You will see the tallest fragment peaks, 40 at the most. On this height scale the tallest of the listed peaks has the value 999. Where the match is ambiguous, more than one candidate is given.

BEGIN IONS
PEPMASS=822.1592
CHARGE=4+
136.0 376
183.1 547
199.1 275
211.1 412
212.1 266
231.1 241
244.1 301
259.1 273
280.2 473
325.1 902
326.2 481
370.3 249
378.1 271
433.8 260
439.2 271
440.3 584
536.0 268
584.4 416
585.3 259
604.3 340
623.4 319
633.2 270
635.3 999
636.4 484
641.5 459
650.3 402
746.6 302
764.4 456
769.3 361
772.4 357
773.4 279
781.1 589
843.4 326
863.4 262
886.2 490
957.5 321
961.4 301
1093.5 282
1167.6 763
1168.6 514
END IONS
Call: EEAPPMNPLNPLNPLS(ph)PLNPLNAHPSLYR - 0.99
Explained intensity: 52%
Backbone bonds with an ion: 12 of 28
Source protein: Voltage-dependent R-type calcium channel subunit alpha-1E (Cacna1e, Q61290)
Location: 801-829
Observed mass: 3284.608 Da
Order not fixed by the main ion series: A3-N7, L9-N10, P11-S16, P17-L18, P25-R29
Peak labels: 635.3 [y5], 772.4 [y6], 843.4 [y7], 957.5 [y8], 536.0 [y9^2], 1167.6 [y10], 584.4 [y10^2], 641.5 [y11^2], 746.6 [y13^2], 259.1 [b2], 769.3 [b7], 433.8 [b8^2], 1093.5 [b10], 781.1 [y14-H3PO4^2], 961.4 [b9-H2O], 231.1 [a2], 886.2 [y16-H3PO4^2 or y15^2], 136.0 [immonium Y], 636.4 [y5 isotope], 1168.6 [y10 isotope]

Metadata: The sample material stems from Mus musculus. Spectra from Orbitrap Fusion Lumos. Expect fragment mass errors of up to 0.5 m/z.